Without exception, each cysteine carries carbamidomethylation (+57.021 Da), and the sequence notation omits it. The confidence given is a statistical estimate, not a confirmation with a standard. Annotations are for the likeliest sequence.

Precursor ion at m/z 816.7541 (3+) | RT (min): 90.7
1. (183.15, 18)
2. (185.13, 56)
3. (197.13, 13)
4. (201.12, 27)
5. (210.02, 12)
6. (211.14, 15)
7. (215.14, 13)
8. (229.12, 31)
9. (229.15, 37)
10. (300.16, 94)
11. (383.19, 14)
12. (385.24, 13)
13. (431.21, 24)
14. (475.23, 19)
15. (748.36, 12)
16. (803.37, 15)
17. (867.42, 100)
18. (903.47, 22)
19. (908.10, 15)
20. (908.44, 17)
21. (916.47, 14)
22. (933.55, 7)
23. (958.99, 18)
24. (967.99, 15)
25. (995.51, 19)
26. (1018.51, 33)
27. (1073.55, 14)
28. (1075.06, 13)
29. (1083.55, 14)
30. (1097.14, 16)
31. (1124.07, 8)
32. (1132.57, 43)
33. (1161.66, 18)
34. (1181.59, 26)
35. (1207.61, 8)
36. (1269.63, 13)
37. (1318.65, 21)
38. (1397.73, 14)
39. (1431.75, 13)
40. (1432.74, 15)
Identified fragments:
431.21: y4
867.42: y8
995.51: y9 +K
1181.59: y10 +W
1318.65: y11 +H
1431.75: y12 +L
903.47: y16++
967.99: y17++ +E
1018.51: y18++ +T
1075.06: y19++ +L
1132.57: y20++ +N[Deamidated]
185.13: b2 +AL
300.16: b3 +N[Deamidated]
958.99: y17-H2O++
197.13: int(PV)
201.12: int(LN[Deamidated]-CO)
215.14: int(LT)
229.12: int(LN[Deamidated])
Potential peptides:
  ALN[Deamidated]LTEGFAVLHWKPPQNPVDT, 99%
Modifications: deamidation on N3
Formula: C113H170N28O33
Bond coverage: 11 of 21

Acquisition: The sample analysed here came from Homo sapiens. The peptide ions were fragmented by HCD.